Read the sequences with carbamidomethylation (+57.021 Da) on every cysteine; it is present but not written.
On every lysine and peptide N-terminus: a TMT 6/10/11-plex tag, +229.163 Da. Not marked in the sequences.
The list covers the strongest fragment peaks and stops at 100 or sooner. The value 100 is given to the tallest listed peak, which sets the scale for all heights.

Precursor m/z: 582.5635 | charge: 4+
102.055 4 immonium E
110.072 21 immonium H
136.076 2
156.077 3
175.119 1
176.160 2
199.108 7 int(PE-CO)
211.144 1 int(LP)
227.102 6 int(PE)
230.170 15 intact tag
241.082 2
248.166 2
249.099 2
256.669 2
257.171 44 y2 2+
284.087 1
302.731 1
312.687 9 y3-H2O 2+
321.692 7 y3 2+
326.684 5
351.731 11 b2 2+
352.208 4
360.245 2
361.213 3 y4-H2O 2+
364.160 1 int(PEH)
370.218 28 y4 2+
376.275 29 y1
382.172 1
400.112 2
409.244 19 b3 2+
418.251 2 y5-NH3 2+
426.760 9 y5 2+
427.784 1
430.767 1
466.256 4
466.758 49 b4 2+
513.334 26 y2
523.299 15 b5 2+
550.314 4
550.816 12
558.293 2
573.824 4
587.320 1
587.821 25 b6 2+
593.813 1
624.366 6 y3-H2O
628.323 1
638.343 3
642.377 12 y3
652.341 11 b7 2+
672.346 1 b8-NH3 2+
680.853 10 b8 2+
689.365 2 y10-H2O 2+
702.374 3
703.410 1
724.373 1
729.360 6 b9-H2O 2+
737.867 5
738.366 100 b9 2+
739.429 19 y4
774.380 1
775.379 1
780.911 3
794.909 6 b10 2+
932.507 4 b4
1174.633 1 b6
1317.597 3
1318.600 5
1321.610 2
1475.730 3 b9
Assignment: KDDDIEEGDLPEHK
P(correct): 99%
Mods: only the fixed ones
Molecular formula: C92[13C]12H166N21[15N]3O35
Calculated monoisotopic mass: 2326.2261 Da
Precursor error: -0.5 ppm
Matched intensity: 85%
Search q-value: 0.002
Protein's organism: Rattus norvegicus
Peptide ends: one end was not made by the enzyme

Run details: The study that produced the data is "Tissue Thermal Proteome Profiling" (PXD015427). The origin of the sample is Rattus norvegicus. Heated tissue or blood lysates processed with modified SP3, trypsin digestion, TMT10 labelling; shotgun LC-MS/MS on Q Exactive and Orbitrap Fusion Lumos. The protease used was trypsin. The spectra were recorded with HCD fragmentation.